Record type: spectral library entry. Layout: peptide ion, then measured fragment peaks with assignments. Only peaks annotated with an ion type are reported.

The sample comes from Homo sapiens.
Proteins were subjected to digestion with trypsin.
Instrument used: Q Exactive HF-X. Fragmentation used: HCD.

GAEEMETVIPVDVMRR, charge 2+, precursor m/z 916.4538
129.066 11 b2+
169.133 38 PV-CO internal
175.119 72 y1+
197.128 27 PV internal
258.108 14 b3+
259.093 12 EE internal
561.328 100 y4+
593.345 33 y10++
647.240 11 b6+
698.363 9 PVDVMR internal
723.383 38 y12++
730.271 13 b7-H2O+
748.283 14 b7+
787.901 33 y13++
829.331 36 b8-H2O+
847.337 20 b8+
852.426 11 y14++
854.464 10 y7-H2O+
855.449 63 y7-NH3+
872.477 65 y7+
907.456 31 prec-H2O++
942.421 14 b9-H2O+
960.439 18 b9+
968.538 24 y8-NH3+
985.564 18 y8+
1067.601 10 y9-NH3+
1084.623 11 y9+
1168.635 10 y10-NH3+
1185.656 12 y10+
1428.712 9 y12-NH3+
1657.790 15 b15+
P(correct): 99%

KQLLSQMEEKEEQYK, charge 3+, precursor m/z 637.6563
136.075 68 imm. Y
147.112 64 y1+
199.179 22 LL-CO internal
214.153 25 QL-CO internal
216.096 21 SQ internal
227.175 14 LL internal
239.150 39 b2-H2O+
240.133 60 b2-NH3+
242.148 30 QL internal
257.160 21 b2+
310.175 43 y2+
353.218 13 b3-NH3+
355.232 16 QLL internal
370.243 18 b3+
412.708 18 y6++
420.220 15 y3-H2O+
438.231 12 y3+
468.224 16 y7-H2O++
483.327 22 b4+
532.745 12 y8-H2O++
567.272 20 y4+
570.361 10 b5+
607.274 12 y9++
631.979 84 prec-NH3+++
662.293 12 y10-H2O++
662.788 15 y10-NH3++
671.298 16 y10++
681.388 10 b6-NH3+
696.319 49 y5+
698.422 26 b6+
714.817 76 y11++
737.365 12 b12++
771.357 52 y12++
818.895 13 y13-H2O++
824.410 40 y6+
827.900 100 y13++
829.452 13 b7+
874.407 10 b14-NH3++
882.926 25 b14++
883.417 59 y14-NH3++
891.929 45 y14++
953.453 41 y7+
1082.493 38 y8+
1087.534 15 b9+
1213.536 34 y9+
1428.613 20 y11+
P(correct): 99%

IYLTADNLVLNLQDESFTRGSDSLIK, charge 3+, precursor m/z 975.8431
215.139 11 LT internal
228.133 7 NL internal
249.159 93 a2+
260.196 9 y2+
277.154 100 b2+
327.202 6 NLV internal
343.159 7 DNL internal
378.201 6 YLT internal
390.239 14 b3+
414.196 6 ADNL internal
460.313 25 y4+
491.285 7 b4+
774.362 6 b7-NH3+
848.422 6 y15++
905.453 23 y16++
961.992 43 y17++
1011.528 41 y18++
1068.058 12 y19++
1125.093 14 y20++
1182.610 26 y21++
1210.640 9 y11+
1218.126 26 y22++
1260.116 6 y23-NH3++
1268.646 42 y23++
1316.672 8 y24-NH3++
1325.184 26 y24++
1339.686 10 y12+
1809.894 6 y16+
1922.970 9 y17+
P(correct): 99%